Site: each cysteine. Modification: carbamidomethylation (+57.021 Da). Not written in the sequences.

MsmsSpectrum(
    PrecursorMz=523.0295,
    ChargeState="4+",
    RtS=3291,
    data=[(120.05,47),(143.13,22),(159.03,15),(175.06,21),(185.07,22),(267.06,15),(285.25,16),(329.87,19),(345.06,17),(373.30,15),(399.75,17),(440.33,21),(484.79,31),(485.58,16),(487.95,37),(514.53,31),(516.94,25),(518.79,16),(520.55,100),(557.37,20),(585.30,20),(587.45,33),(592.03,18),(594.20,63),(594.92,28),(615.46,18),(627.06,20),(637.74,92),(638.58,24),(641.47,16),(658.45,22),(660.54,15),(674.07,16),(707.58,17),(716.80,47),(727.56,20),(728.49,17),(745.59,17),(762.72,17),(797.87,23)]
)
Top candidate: ARPDFASASFALREPGAAVR
Est. probability: 99%
Runners-up: none found
Modifications: none; Formula: C92H145N29O27; Calculated monoisotopic mass: 2088.0865 Da; Mass error: +1.2 ppm; Bonds covered: 9 of 19; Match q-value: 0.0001; Protein: DUF2141 domain-containing protein (KEC54_18900, A0AAX3WCY5); Residues: 113-132; Taxon: Methylorubrum extorquens; Precursor neutral mass: 2088.089 Da
Marked peaks: 120.05 immonium F, 175.06 y1, 329.87 b6++, 373.30 b7++, 440.33 b4, 484.79 y9++, 516.94 b10-H2O++, 518.79 precursor-H2O++++, 520.55 y10++, 587.45 b5, 594.20 y11++, 637.74 y12++, 641.47 b6-NH3, 658.45 b6, 716.80 y14++, 745.59 b7

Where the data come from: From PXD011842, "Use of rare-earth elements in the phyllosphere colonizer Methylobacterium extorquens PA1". In terms of species, the sample is from Methylorubrum extorquens PA1. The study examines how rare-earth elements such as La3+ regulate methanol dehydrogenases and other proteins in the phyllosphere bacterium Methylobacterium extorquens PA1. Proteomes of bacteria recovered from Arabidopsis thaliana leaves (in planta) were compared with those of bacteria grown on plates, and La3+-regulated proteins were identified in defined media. Enzyme: trypsin. Spectra from Orbitrap Fusion, fragmentation method HCD. Expect fragment mass errors of up to 0.5 m/z.